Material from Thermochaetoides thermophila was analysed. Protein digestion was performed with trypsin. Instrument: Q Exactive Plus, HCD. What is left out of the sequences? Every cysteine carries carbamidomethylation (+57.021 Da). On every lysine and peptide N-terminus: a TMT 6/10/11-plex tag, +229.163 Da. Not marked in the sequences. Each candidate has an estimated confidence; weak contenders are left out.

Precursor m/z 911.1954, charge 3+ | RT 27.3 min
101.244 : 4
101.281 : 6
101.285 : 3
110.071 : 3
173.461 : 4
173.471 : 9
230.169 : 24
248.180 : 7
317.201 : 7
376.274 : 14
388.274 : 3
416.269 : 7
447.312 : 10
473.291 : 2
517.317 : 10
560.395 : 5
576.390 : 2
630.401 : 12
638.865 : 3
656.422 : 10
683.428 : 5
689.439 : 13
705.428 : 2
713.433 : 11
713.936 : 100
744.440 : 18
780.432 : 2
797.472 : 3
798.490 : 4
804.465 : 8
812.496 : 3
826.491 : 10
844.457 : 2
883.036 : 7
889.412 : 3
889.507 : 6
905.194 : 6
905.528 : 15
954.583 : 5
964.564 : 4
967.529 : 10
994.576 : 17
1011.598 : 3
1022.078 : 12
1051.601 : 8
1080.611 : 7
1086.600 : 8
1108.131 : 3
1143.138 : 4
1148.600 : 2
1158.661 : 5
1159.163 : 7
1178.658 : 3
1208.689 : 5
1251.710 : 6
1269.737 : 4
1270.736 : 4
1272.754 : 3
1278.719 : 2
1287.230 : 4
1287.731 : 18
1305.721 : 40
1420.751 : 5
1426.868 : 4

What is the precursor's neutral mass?
Result 2730.564 Da; calc: (m/z − 1.00728) × 3.

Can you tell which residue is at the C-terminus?
Lysine [K].

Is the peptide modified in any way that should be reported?
No, none.

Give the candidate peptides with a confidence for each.
SVTINPIKDPQLYDEIAK (0.99)

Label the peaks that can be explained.
713.936: b9++, 1305.721: y9, 230.169: whole tag, 744.440: b5, 994.576: y13++, 905.528: parent-NH3+++, 376.274: y1, 689.439: y4, 1022.078: b14++, 630.401: b4, 967.529: y6, 447.312: y2, 656.422: b8++, 826.491: b11++, 517.317: b3, 804.465: y5, 1086.600: b15++, 1051.601: y14++, 883.036: b12++, 416.269: b2, 1159.163: y16++ iso1, 317.201: b1, 1080.611: y7, 905.194: parent-H2O+++, 889.507: y11++, 1420.751: y10, 560.395: y3, 954.583: b7, 683.428: int(PIKD), 1158.661: y16++, 1426.868: b9, 1143.138: b16++, 964.564: b13++, 1178.658: b17++, 388.274: a2, 1108.131: y15++, 473.291: int(KD), 705.428: b9-NH3++

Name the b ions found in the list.
b1, b2, b3, b4, b5, b7, b8, b9, b11, b12, b13, b14, b15, b16 and b17.

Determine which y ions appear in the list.
y1, y2, y3, y4, y5, y6, y7, y9, y10, y11, y13, y14, y15 and y16.